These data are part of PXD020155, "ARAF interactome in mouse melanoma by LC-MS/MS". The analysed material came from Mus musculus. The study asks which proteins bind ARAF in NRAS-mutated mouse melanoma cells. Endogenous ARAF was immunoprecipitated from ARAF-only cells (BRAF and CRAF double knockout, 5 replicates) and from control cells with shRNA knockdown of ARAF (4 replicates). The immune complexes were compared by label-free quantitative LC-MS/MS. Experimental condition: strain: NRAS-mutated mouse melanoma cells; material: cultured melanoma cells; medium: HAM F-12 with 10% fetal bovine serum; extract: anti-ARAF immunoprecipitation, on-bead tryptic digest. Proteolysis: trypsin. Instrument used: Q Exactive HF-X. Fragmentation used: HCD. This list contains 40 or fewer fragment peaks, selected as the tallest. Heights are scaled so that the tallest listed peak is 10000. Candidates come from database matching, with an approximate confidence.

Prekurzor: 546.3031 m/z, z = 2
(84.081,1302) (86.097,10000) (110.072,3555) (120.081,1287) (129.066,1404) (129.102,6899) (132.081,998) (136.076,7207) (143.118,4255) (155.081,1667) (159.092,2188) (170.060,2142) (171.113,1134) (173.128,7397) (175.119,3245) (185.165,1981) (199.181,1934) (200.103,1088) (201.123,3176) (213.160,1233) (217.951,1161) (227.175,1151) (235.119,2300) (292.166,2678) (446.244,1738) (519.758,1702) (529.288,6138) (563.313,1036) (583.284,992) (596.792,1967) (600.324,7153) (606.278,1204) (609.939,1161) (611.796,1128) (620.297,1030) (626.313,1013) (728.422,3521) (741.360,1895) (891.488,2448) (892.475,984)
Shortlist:
#1 SLYKAPWAR (near certain, 99%)
Mods: none
Molecular formula: C52H78N14O12
Calculated monoisotopic mass: 1090.5924 Da
Matched intensity: 56%
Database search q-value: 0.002
From protein: HECT domain E3 ubiquitin protein ligase 4 (Hectd4, E9Q2E4)
Species: Mus musculus
Peak identities:
84.08	K-17 immonium
86.10	L/I immonium
136.08	Y immonium
159.09	W immonium
173.13	a2
175.12	y1
201.12	b2
292.17	YK internal
446.24	y7^2
529.29	y4
563.31	b5
600.32	y5
728.42	y6
891.49	y7